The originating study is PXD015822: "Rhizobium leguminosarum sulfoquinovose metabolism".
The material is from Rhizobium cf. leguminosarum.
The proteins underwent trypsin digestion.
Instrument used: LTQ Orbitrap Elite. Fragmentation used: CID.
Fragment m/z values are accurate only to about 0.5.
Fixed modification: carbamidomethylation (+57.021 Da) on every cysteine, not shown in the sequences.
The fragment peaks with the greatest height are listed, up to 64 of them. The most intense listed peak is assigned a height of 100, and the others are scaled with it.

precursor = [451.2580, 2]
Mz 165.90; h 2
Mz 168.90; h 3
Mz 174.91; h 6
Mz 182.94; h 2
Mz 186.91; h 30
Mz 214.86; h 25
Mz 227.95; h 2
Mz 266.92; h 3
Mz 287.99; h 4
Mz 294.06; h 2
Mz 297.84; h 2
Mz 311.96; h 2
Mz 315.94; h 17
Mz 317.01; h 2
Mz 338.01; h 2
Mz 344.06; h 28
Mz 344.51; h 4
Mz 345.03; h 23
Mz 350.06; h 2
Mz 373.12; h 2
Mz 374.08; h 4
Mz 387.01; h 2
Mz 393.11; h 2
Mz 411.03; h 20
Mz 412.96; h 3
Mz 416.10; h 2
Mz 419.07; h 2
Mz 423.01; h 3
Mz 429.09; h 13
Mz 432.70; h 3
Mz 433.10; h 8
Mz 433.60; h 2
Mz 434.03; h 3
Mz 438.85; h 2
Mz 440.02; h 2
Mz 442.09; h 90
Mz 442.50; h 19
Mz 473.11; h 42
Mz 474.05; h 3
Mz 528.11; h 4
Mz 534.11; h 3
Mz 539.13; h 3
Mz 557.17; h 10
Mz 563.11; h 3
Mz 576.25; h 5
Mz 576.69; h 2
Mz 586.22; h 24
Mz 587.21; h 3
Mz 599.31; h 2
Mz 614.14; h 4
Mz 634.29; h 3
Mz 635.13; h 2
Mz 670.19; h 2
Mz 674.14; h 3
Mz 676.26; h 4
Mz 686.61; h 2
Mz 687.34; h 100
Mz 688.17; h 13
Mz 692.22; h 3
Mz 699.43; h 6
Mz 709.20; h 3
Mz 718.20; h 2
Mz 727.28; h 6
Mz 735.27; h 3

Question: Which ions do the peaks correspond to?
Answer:
y1 +R: 174.91
y3 +GL: 345.03
y4 +Q: 473.11
y5 +L: 586.22
y6 +T: 687.34
y6++: 344.06
b2 +DV: 214.86
b3 +T: 315.94
b4 +L: 429.09
b5 +Q: 557.17
b6 +G: 614.14
b7 +L: 727.28
y6-NH3: 670.19
b4-H2O: 411.03
b5-H2O: 539.13
b7-H2O: 709.20
a2: 186.91
precursor-H2O++: 442.09
y4 13C: 474.05
y5 13C: 587.21
y6 13C: 688.17

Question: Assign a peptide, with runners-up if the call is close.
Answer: DVTLQGLR
Confidence in the match: 99%

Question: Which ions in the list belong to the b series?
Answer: b2, b3, b4, b5, b6 and b7.

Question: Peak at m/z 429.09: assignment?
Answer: m/z 429.09 is b4: the first 4 residues (DVTL), charge 1+.